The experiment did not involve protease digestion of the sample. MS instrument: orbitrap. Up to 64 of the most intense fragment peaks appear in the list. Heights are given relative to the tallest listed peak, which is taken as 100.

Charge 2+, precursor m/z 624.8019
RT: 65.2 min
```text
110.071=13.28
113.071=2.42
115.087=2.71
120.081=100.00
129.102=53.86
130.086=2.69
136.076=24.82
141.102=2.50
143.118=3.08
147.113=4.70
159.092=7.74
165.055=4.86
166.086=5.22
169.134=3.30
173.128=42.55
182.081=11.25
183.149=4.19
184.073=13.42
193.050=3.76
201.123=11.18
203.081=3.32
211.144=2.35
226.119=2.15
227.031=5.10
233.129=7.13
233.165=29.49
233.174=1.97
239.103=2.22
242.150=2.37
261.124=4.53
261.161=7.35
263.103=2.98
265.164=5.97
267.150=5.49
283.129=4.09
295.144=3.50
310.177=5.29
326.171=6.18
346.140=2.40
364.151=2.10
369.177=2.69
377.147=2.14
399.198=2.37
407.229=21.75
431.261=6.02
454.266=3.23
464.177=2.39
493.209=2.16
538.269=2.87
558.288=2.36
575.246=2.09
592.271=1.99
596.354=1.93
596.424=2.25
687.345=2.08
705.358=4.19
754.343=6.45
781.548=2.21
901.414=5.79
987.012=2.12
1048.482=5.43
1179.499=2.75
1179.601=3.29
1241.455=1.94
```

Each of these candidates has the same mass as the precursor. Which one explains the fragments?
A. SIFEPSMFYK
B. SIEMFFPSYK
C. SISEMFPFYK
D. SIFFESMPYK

D, namely SIFFESMPYK. b and y ions matched: 5 for A, 4 for B, 4 for C and 8 for D.

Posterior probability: 99%
Fragment annotation: imm(F) = 120.081, y1-H2O = 129.102, a2 = 173.128, internal IF-CO = 233.165, imm(Y) = 136.076, y3 = 407.229, b2 = 201.123, internal IF = 261.161, internal PY-CO = 233.129, y6 = 754.343, y7 = 901.414, internal FF-CO = 267.150, y8 = 1048.482, y2 = 310.177, y1 = 147.113, internal PY = 261.124, internal FF = 295.144, y4 = 538.269, y1-NH3 = 130.086, internal FES-H2O = 346.140, internal FES = 364.151